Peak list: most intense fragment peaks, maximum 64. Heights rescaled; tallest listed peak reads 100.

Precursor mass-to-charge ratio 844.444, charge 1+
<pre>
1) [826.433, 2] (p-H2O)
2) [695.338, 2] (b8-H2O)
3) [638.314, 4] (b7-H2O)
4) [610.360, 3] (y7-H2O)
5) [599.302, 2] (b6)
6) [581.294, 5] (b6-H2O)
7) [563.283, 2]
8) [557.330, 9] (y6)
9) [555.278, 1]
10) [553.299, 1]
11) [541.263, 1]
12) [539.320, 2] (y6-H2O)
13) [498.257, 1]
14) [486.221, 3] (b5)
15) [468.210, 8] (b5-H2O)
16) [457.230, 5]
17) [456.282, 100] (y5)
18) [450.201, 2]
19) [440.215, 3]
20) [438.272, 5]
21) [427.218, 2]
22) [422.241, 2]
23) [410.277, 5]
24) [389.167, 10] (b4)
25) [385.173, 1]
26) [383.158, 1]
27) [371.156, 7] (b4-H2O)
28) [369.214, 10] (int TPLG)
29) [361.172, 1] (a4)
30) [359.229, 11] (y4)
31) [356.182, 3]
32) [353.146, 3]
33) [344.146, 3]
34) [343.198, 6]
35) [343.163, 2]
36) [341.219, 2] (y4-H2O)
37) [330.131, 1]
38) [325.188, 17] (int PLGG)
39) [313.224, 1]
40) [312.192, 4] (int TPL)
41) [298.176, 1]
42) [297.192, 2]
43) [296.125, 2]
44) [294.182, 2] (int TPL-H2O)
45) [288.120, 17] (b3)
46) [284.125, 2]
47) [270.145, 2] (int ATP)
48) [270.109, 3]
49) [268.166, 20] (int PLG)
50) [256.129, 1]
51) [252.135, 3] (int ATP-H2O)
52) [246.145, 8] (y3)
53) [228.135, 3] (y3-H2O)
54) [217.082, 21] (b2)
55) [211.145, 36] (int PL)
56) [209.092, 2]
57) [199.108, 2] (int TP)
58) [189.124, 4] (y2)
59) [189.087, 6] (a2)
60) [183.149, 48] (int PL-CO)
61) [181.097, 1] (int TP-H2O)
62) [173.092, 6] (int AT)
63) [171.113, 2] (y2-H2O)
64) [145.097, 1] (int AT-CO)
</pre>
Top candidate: SEATPLGGI
Confidence: 99%
Lower-ranked matches: none close
Modified residues: none; Elemental formula: C36H61N9O14; Theoretical neutral mass: 843.4338 Da; Explained intensity: 86%; Observed mass: 843.437 Da; Stretches of unproven order: S1-E2, G8-I9

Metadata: The biological source of the sample is Homo sapiens. Protease treatment was omitted before the peptides were measured. Mass spectrometer: Orbitrap Fusion.